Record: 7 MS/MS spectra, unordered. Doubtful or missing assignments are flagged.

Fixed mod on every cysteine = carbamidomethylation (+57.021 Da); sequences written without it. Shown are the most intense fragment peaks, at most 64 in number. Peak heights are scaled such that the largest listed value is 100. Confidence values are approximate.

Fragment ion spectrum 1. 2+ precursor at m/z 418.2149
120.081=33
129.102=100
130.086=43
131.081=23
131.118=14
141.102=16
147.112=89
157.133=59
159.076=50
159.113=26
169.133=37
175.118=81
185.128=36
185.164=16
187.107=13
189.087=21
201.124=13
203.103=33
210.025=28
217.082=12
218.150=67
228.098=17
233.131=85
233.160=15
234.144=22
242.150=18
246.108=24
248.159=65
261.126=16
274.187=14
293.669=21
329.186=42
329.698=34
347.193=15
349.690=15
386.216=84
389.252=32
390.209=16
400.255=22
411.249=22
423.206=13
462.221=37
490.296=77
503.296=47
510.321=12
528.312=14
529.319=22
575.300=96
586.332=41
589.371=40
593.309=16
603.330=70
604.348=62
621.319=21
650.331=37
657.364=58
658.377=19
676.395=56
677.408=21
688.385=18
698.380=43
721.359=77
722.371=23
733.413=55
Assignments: y1 (147.112), y2 (218.150), y3 (347.193), y4 (462.221), y5 (575.300), y6 (688.385), b2 (261.126), y1-H2O (129.102), y1-NH3 (130.086), y2-NH3 (201.124), y3-H2O (329.186), a2 (233.131), parent-CH4SO^2+ (386.216)
Rank 1: M(+15.99)IIDEAK (prob. 95%)
Theoretical neutral mass: 834.4157 Da; Species: Caenorhabditis elegans; Order not shown by the fragments: none

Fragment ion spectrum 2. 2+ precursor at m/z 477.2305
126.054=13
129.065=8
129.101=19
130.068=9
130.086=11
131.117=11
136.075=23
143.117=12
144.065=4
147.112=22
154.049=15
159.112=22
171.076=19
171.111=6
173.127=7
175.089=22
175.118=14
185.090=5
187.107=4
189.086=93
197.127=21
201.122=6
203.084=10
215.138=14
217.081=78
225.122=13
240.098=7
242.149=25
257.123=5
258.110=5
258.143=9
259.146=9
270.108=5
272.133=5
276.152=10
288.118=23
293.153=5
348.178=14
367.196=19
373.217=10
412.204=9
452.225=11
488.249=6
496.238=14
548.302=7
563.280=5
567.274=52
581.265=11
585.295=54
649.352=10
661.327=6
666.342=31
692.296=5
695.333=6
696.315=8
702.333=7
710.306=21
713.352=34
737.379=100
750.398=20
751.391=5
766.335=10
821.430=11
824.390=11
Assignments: y1 (147.112), y3 (367.196), y4 (496.238), y5 (567.274), y6 (666.342), y7 (737.379), b2 (217.081), b3 (288.118), y1-H2O (129.101), y1-NH3 (130.086), b3-H2O (270.108), a2 (189.086), int(AV-CO) (143.117), int(AV) (171.111), int(AVA) (242.149), imm Y (136.075)
Rank 1: SEAVAEGYK (prob. 95%)
Theoretical neutral mass: 952.4502 Da; Order not shown by the fragments: S1-E2, G7-Y8

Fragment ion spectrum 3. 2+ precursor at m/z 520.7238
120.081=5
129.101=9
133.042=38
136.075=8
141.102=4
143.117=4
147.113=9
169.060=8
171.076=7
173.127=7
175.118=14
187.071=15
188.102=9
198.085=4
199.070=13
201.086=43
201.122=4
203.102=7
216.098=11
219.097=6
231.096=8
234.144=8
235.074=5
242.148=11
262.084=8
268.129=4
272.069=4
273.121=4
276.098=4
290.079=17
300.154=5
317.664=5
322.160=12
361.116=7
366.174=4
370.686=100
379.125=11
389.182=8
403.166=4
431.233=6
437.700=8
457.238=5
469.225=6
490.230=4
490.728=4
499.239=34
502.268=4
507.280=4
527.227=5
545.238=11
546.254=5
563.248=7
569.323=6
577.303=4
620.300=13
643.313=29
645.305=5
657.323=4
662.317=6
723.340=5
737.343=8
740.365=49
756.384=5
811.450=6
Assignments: y2 (219.097), y3 (379.125), b2 (242.148), b3 (389.182), b5 (563.248), b6 (662.317), y2-H2O (201.086), y3-H2O (361.116), b5-H2O (545.238), imm C(cam) (133.042)
Rank 1: IQM(+15.99)SSVCEA (prob. 75%)

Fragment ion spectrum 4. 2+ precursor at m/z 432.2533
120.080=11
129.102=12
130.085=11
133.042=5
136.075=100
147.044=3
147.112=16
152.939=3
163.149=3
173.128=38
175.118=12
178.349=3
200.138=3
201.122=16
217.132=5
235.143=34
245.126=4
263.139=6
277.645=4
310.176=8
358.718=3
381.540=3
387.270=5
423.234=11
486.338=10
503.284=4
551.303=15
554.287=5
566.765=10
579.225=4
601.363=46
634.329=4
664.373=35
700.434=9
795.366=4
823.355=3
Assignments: y1 (175.118), y3 (387.270), y4 (486.338), y5 (601.363), y6 (700.434), b2 (263.139), b2-H2O (245.126), a2 (235.143), imm Y (136.075)
Rank 1: YVDVLVR (prob. 90%)
Theoretical neutral mass: 862.4913 Da; Species: Caenorhabditis elegans; Order not shown by the fragments: L5-V6

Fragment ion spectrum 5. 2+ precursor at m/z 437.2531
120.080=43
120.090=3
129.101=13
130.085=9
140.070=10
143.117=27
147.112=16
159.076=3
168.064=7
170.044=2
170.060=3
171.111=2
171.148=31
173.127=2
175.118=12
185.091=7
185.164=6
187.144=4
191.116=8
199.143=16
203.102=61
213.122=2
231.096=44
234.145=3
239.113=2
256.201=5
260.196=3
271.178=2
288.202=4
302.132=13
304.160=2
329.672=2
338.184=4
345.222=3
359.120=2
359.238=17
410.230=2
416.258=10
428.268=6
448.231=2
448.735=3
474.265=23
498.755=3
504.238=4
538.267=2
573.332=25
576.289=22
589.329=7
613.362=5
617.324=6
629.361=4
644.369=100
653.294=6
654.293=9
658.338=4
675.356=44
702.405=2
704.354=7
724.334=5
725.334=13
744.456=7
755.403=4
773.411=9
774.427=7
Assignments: y1 (175.118), y3 (345.222), y4 (416.258), y5 (576.289), y6 (675.356), y6^2+ (338.184), y7 (774.427), b2 (199.143), y6-NH3^2+ (329.672), a2 (171.148)
Rank 1: VVVCAAVR (prob. 90%)
Theoretical neutral mass: 872.4902 Da; Species: Caenorhabditis elegans; Order not shown by the fragments: A6-V7

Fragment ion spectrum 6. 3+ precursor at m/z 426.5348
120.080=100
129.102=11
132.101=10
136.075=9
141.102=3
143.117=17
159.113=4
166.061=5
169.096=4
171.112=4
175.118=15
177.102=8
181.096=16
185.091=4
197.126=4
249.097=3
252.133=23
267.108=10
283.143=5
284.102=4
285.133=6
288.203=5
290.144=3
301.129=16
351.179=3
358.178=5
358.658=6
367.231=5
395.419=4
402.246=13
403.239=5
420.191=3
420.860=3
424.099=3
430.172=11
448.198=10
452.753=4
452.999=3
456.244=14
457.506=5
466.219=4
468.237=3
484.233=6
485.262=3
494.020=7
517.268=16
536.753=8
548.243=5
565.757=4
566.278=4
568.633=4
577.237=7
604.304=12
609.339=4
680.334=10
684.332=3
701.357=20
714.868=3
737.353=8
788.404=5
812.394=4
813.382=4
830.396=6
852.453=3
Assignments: y1 (175.118), y5 (517.268), y6 (604.304), y7 (701.357), y7^2+ (351.179), y8 (788.404), b5 (577.237), y7-NH3 (684.332), parent-NH3^3+ (420.860)
Rank 1: MRSDSPSPSASR (prob. 80%)

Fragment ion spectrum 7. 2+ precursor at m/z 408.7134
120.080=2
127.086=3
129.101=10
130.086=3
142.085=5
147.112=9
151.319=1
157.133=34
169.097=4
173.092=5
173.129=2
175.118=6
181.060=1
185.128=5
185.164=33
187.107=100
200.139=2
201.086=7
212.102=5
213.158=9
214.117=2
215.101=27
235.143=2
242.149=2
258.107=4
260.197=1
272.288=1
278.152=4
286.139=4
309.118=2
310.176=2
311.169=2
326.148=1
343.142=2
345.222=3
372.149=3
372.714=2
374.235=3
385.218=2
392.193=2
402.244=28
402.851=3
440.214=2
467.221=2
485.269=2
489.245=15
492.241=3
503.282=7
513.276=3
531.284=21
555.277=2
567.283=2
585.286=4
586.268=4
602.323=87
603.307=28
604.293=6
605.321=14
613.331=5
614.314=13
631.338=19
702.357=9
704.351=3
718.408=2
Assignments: y1 (175.118), y3 (345.222), y4 (402.244), y5 (531.284), y6 (602.323), b2 (215.101), b3 (286.139), y4-NH3 (385.218), y5-H2O (513.276), a2 (187.107), int(AE-CO) (173.092), int(AE) (201.086), int(AEG) (258.107)
Rank 1: DVAEGGIR (prob. 85%)
Theoretical neutral mass: 815.4137 Da; Species: Caenorhabditis elegans; Order not shown by the fragments: D1-V2, G6-I7

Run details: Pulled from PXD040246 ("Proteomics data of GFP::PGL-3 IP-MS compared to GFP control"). Sample origin: Caenorhabditis elegans. Conditions of this sample: material: embryos; treatment: heat stress (26 °C); extract: GFP-Trap immunoprecipitation. The protein sample was treated with trypsin for digestion. MS/MS on Orbitrap Exploris 480, fragmentation by HCD.